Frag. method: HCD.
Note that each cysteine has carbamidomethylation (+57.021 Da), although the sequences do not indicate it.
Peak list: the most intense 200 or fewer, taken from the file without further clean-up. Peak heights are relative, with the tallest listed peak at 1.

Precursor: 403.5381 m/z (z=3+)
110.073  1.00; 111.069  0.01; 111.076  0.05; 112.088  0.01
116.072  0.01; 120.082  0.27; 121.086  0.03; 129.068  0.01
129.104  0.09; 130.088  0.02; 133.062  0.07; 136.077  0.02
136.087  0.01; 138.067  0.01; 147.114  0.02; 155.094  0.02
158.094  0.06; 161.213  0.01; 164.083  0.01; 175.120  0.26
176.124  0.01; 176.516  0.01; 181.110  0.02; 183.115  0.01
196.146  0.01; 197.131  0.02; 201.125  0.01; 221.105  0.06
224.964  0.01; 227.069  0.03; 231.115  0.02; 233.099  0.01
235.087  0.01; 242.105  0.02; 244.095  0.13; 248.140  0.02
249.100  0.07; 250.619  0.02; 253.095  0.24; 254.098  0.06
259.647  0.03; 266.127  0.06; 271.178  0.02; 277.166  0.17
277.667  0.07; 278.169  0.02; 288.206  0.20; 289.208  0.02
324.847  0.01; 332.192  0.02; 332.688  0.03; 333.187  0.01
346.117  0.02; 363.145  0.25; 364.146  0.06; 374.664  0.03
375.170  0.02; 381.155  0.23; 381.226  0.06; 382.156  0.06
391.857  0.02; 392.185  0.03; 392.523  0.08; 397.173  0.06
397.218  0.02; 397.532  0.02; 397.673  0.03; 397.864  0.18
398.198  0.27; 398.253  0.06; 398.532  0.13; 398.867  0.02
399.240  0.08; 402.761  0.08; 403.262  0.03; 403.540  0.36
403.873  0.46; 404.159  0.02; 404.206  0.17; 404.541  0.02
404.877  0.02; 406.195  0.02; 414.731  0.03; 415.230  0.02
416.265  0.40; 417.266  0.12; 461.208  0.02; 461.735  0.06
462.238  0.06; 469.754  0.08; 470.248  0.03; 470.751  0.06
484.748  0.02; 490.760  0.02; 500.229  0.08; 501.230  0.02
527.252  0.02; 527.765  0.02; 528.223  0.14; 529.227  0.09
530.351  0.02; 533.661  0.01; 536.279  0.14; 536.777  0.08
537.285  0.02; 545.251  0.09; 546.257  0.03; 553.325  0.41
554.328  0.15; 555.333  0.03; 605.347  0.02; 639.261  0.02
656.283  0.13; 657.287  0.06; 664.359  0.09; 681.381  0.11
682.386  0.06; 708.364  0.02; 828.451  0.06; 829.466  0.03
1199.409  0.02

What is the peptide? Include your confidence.
1) HDQFQHQLR: 99%

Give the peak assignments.
110.073 → imm. H
111.076 → imm. H M+1
112.088 → imm. R-NH3
120.082 → imm. F
121.086 → imm. F M+1
158.094 → y1-NH3
175.120 → y1
176.124 → y1 M+1
235.087 → b2-H2O
244.095 → internal-DQ
253.095 → b2
254.098 → b2 M+1
266.127 → internal-QH
271.178 → y2-NH3
277.166 → y4^2
277.667 → y4^2 M+1
278.169 → y4^2 M+2
288.206 → y2
289.208 → y2 M+1
363.145 → b3-H2O
364.146 → b3-H2O M+1
381.155 → b3
382.156 → b3 M+1
397.173 → b6^2
397.532 → parent-H2O^3
397.673 → b6^2 M+1
397.864 → parent-NH3^3
398.253 → y3-H2O
399.240 → y3-NH3
403.540 → parent^3
403.873 → parent^3 M+1
404.206 → parent^3 M+2
404.541 → parent^3 M+3
414.731 → y6^2
415.230 → y6^2 M+1
416.265 → y3
417.266 → y3 M+1
461.208 → b7^2
470.248 → y7-NH3^2
500.229 → a4
501.230 → a4 M+1
527.765 → y8-NH3^2
528.223 → b4
529.227 → b4 M+1
536.279 → y8^2
536.777 → y8^2 M+1
553.325 → y4
554.328 → y4 M+1
555.333 → y4 M+2
639.261 → b5-NH3
656.283 → b5
657.287 → b5 M+1
664.359 → y5-NH3
681.381 → y5
682.386 → y5 M+1
828.451 → y6